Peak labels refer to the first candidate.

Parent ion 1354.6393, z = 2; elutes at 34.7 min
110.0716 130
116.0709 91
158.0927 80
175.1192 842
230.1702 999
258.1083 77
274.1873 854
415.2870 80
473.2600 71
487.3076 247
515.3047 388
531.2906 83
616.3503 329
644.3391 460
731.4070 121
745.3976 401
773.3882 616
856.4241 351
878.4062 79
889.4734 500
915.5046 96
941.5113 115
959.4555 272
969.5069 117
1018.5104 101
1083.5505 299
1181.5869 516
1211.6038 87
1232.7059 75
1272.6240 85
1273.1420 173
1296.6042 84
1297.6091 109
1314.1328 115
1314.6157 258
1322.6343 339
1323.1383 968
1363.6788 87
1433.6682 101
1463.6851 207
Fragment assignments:
  175.1192 y1
  274.1873 y2
  531.2906 y4
  731.4070 y6
  889.4734 y8
  1018.5104 y9
  1181.5869 y10
  1296.6042 y11
  1433.6682 y12
  515.3047 b2
  644.3391 b3
  773.3882 b4
  158.0927 y1-NH3
  959.4555 y16-H2O++
  856.4241 b5-CH4SO
  969.5069 b6-CH4SO
  1083.5505 b7-CH4SO
  1211.6038 b8-CH4SO
  487.3076 a2
  616.3503 a3
  745.3976 a4
  1322.6343 prec-CH4SO++
  258.1083 QE internal
  110.0716 imm H
  230.1702 cleaved tag
  1297.6091 y11 isotope
  1323.1383 prec-CH4SO++ isotope
Leading candidate: [TMT6plex]-GK[Succinyl]EEM[Oxidation]LNQHDYESASLQEVR
Confidence in the match: 0.90
Molecular formula: C110[13C]4H179N30[15N]O43S | Backbone bonds with an ion: 12 of 19 | Protein: Alpha-actinin-3 (Actn3, O88990) | Residues: 425-444 | Protein's organism: Mus musculus | Measured neutral mass: 2707.264 Da | Residues whose order the peaks leave open: G1-K2, M5-Q8, S13-A14, S15-L16, Q17-E18

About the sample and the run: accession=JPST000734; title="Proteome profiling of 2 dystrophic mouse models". Source organism: Mus musculus. Conditions of this sample: strain: C57BL/6 background; material: tibialis anterior muscle; health: mixed: healthy and Duchenne muscular dystrophy models; time: 80 weeks of age; multiplexed genotypes: wild type, mdx, mdx52 (3 mice each); fraction: IEF fraction 24. Digested with trypsin. The instrument was Q Exactive, and the fragmentation method was HCD.